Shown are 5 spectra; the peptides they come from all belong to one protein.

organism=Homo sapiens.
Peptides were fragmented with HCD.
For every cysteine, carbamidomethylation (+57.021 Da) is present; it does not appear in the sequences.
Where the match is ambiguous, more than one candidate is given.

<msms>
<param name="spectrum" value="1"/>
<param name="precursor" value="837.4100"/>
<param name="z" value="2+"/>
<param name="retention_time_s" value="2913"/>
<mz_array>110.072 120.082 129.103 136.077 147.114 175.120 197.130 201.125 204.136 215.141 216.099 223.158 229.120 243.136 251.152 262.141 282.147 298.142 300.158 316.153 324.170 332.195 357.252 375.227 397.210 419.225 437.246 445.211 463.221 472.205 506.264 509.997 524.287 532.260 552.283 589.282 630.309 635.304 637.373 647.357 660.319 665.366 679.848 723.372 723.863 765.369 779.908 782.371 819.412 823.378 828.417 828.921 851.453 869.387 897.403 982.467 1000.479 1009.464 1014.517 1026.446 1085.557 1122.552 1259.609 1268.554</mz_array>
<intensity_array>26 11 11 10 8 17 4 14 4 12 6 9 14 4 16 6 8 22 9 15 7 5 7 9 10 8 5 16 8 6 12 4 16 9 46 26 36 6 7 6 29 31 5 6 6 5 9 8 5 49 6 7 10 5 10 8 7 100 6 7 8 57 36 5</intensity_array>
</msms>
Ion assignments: 175.12 is y1 +R, 532.26 is y4 +PME, 589.28 is y5 +G, 660.32 is y6 +A, 823.38 is y7 +Y, 1009.46 is y8 +W, 1122.55 is y9 +L, 1259.61 is y10 +H, 630.31 is y10++, 679.85 is y11++ +V, 779.91 is y13++ +LS, 229.12 is b2 +DL, 316.15 is b3 +S, 552.28 is b5 +VH, 665.37 is b6 +L, 851.45 is b7 +W, 1014.52 is b8 +Y, 1085.56 is b9 +A, 298.14 is b3-H2O, 397.21 is b4-H2O, 647.36 is b6-H2O, 201.13 is a2, 524.29 is a5, 637.37 is a6, 828.42 is prec-H2O++, 223.16 is internal HL-CO, 251.15 is internal HL, 324.17 is internal SVH, 110.07 is imm. H, 136.08 is imm. Y, 828.92 is prec-H2O++ iso1
Suggested sequence: DLSVHLWYAGPMER (prob. 0.90)

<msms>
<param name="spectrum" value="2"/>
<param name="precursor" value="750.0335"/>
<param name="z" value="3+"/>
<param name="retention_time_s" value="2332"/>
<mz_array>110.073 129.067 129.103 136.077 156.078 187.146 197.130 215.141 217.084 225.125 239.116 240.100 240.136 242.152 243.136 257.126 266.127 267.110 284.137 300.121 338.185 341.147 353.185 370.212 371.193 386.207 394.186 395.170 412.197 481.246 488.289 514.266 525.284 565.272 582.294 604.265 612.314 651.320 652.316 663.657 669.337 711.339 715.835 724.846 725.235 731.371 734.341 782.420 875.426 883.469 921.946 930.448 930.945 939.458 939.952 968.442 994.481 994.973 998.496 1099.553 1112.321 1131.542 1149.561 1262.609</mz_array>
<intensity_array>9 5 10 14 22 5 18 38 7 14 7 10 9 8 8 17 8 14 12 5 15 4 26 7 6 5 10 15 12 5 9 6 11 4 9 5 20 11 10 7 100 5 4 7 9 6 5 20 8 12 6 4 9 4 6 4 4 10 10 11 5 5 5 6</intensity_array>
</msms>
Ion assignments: 156.08 is y1 +H, 284.14 is y2 +Q, 412.20 is y3 +Q, 525.28 is y4 +I, 612.31 is y5 +S, 669.34 is y6 +G, 782.42 is y7 +L, 883.47 is y8 +T, 998.50 is y9 +D, 1099.55 is y10 +T, 1262.61 is y11 +Y, 875.43 is y15++, 939.46 is y16++ +Q, 243.14 is b2 +EI, 371.19 is b3 +Q, 1149.56 is b9, 266.13 is y2-H2O, 267.11 is y2-NH3, 394.19 is y3-H2O, 395.17 is y3-NH3, 651.32 is y6-H2O, 652.32 is y6-NH3, 930.45 is y16-H2O++, 930.95 is y16-NH3++, 994.48 is y17-H2O++, 994.97 is y17-NH3++, 225.13 is b2-H2O, 353.19 is b3-H2O, 481.25 is b4-H2O, 582.29 is b5-H2O, 711.34 is b6-H2O, 1131.54 is b9-H2O, 215.14 is a2, 217.08 is internal TD, 242.15 is internal IQ, 257.13 is internal QQ, 370.21 is internal IQQ, 386.21 is internal GSIQ, 110.07 is imm. H, 136.08 is imm. Y, 939.95 is y16++ iso1
Suggested sequence: EIQQTEEKYTDTLGSIQQH (prob. 0.99)

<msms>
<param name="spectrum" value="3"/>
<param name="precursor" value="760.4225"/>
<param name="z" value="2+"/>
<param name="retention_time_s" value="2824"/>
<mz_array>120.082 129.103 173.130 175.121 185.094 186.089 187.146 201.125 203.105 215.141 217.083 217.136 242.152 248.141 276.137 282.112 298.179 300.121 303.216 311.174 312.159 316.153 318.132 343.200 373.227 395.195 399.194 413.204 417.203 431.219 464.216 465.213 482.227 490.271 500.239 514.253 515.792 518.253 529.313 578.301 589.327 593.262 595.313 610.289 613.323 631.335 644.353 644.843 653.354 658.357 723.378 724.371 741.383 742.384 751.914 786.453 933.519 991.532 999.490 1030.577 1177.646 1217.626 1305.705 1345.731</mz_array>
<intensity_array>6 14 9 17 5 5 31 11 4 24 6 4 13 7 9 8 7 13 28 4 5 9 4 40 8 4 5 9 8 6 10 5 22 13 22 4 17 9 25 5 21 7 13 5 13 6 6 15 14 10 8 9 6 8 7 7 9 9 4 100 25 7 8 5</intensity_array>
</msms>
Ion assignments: 175.12 is y1 +R, 303.22 is y2 +K, 529.31 is y4 +PE, 658.36 is y5 +E, 786.45 is y6 +K, 933.52 is y7 +F, 1030.58 is y8 +P, 515.79 is y8++, 1177.65 is y9 +F, 589.33 is y9++, 1305.71 is y10 +Q, 653.35 is y10++, 215.14 is b2 +TL, 343.20 is b3 +Q, 490.27 is b4 +F, 991.53 is b8, 1217.63 is b10 +PE, 1345.73 is b11 +K, 644.35 is y10-H2O++, 644.84 is y10-NH3++, 187.15 is a2, 751.91 is prec-NH3++, 242.15 is internal LQ, 248.14 is internal QF-CO, 276.14 is internal QF, 373.23 is internal PFK, 120.08 is imm. F
Suggested sequence: TLQFPFKEPEKR (prob. 0.99)

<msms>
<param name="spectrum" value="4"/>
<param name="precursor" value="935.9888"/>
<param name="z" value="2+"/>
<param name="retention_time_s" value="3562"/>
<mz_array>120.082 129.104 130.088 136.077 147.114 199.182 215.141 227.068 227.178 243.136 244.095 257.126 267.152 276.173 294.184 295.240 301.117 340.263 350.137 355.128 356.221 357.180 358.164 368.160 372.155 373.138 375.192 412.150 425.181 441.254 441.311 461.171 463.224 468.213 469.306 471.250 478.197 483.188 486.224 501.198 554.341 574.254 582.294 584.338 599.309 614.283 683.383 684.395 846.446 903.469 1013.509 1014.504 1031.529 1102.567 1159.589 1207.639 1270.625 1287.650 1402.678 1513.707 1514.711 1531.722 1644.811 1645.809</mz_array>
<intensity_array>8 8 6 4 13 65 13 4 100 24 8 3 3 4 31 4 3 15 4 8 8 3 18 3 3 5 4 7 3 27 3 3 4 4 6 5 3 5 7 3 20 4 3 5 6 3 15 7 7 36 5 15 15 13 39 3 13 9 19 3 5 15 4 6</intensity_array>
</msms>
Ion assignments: 147.11 is y1 +K, 294.18 is y2 +F, 441.25 is y3 +F, 554.34 is y4 +L, 683.38 is y5 +E, 846.45 is y6 +Y, 903.47 is y7 +G, 1031.53 is y8 +Q, 1102.57 is y9 +A, 1159.59 is y10 +G, 1287.65 is y11 +Q, 1402.68 is y12 +D, 1531.72 is y13 +E, 1644.81 is y14 +I, 227.18 is b2 +LL, 340.26 is b3 +I, 469.31 is b4 +E, 584.34 is b5 +D, 129.10 is y1-H2O, 130.09 is y1-NH3, 276.17 is y2-H2O, 1014.50 is y8-NH3, 1270.63 is y11-NH3, 1513.71 is y13-H2O, 199.18 is a2, 441.31 is a4, 215.14 is internal IE-CO, 243.14 is internal IE, 244.10 is internal DQ, 257.13 is internal QGA, 301.12 is internal DQG, 350.14 is internal GYE, 355.13 is internal EDQ-H2O, 356.22 is internal LIE, 358.16 is internal IED, 372.16 is internal DQGA, 373.14 is internal EDQ, 463.22 is internal GYEL, 471.25 is internal LIED, 478.20 is internal QGYE, 486.22 is internal IEDQ, 120.08 is imm. F, 136.08 is imm. Y, 1514.71 is y13-H2O iso1, 1645.81 is y14 iso1
Suggested sequence: LLIEDQGAQGYELFFK (prob. 0.99)

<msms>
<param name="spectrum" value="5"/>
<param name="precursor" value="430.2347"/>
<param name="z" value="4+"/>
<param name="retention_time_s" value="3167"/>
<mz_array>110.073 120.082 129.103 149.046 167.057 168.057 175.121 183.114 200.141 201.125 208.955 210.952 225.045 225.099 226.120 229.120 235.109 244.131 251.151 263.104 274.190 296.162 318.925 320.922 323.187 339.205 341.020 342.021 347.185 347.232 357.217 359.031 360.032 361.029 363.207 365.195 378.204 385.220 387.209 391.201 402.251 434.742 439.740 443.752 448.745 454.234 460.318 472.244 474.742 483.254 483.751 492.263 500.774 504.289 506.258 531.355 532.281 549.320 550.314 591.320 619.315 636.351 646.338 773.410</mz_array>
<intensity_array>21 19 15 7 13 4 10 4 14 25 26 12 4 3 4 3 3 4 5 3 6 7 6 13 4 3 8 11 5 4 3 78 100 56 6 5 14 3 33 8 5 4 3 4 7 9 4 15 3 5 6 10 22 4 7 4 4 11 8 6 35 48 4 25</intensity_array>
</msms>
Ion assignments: 175.12 is y1 +R, 274.19 is y2 +V, 402.25 is y3 +Q, 549.32 is y4 +F, 636.35 is y5 +S, 773.41 is y6 +H, 387.21 is y6++, 443.75 is y7++ +L, 500.77 is y8++ +N, 550.31 is y9++ +V, 229.12 is b2 +DL, 357.22 is b3 +K, 472.24 is b4 +D, 619.32 is b5 +F, 385.22 is y3-NH3, 378.20 is y6-H2O++, 492.26 is y8-NH3++, 339.21 is b3-H2O, 454.23 is b4-H2O, 201.13 is a2, 591.32 is a5, 225.10 is internal HS, 235.11 is internal SF, 244.13 is internal KD, 251.15 is internal LH, 263.10 is internal DF, 365.20 is internal NLH, 391.20 is internal KDF, 504.29 is internal LKDF, 110.07 is imm. H, 120.08 is imm. F
Suggested sequence: DLKDFVNLHSFQVR (prob. 0.99)

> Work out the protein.
Proto-oncogene vav (VAV1, P15498).

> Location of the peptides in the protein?
EIQQTEEKYTDTLGSIQQH (201-219), DLKDFVNLHSFQVR (442-455), LLIEDQGAQGYELFFK (472-487), DLSVHLWYAGPMER (665-678), TLQFPFKEPEKR (760-771).

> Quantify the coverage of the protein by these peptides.
9% of the sequence (75 out of 845 residues).